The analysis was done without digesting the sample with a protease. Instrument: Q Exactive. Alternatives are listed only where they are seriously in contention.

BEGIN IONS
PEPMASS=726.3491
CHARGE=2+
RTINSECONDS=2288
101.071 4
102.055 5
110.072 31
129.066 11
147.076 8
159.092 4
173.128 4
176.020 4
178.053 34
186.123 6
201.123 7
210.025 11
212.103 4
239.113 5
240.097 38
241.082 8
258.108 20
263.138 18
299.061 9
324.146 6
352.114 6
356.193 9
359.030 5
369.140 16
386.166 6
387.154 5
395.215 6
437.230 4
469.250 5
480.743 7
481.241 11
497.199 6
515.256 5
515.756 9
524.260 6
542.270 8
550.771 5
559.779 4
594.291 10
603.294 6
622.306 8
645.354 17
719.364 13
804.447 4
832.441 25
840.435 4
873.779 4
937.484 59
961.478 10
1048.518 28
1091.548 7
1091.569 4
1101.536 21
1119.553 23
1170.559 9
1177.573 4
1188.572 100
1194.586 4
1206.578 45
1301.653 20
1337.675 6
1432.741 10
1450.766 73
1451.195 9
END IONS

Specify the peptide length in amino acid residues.
It contains 12 residues.

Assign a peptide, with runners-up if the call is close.
EQEQPLGQWHLS [confident, 99%]

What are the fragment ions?
y8 = 937.48 | b2-H2O = 240.10 | imm. H = 110.07 | y9-NH3 = 1048.52 | b2 = 258.11 | b3-H2O = 369.14 | PLGQWH internal = 719.36 | y3 = 356.19 | y4 = 542.27 | b2-NH3 = 241.08 | y2-H2O = 201.12 | QEQ internal = 386.17 | y4-H2O = 524.26 | b4-H2O = 497.20 | a1 = 102.06 | y8++ = 469.25 | b3 = 387.15 | y10 = 1194.59 | WHL internal = 437.23 | y7 = 840.44 | imm. W = 159.09 | imm. Q = 101.07 | y10-NH3 = 1177.57